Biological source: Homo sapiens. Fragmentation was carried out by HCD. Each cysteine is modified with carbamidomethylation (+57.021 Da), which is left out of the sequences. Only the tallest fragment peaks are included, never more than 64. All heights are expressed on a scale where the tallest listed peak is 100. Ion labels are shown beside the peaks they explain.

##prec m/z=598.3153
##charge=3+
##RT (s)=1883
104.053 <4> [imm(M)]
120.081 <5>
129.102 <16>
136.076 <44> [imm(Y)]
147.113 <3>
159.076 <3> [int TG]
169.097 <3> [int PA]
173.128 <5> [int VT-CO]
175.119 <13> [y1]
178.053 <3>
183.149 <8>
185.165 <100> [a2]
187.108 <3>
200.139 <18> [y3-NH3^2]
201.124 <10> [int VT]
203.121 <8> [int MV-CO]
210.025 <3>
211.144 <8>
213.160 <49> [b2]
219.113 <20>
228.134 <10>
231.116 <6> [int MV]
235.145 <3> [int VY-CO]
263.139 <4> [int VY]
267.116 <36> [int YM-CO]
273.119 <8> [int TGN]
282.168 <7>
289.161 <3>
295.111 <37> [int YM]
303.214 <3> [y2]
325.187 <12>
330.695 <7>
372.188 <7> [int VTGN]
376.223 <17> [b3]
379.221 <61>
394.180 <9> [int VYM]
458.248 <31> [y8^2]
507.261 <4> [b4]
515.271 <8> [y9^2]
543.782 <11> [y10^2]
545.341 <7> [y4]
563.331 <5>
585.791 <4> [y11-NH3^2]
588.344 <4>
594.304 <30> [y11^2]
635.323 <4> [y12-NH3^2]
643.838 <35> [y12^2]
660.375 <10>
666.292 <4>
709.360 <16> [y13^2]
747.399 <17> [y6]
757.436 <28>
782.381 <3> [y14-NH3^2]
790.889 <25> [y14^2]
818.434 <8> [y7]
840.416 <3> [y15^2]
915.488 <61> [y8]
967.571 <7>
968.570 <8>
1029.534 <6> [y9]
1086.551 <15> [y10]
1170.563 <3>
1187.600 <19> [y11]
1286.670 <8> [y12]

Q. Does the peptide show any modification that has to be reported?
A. No, nothing to report.

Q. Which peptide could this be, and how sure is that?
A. LVYMVTGNPASDEIKR
Probability: 0.99

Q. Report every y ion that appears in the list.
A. y1, y2, y4, y6, y7, y8, y9, y10, y11, y12, y13, y14 and y15.

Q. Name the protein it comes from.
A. von Willebrand factor (VWF, P04275), residues 1603 to 1618.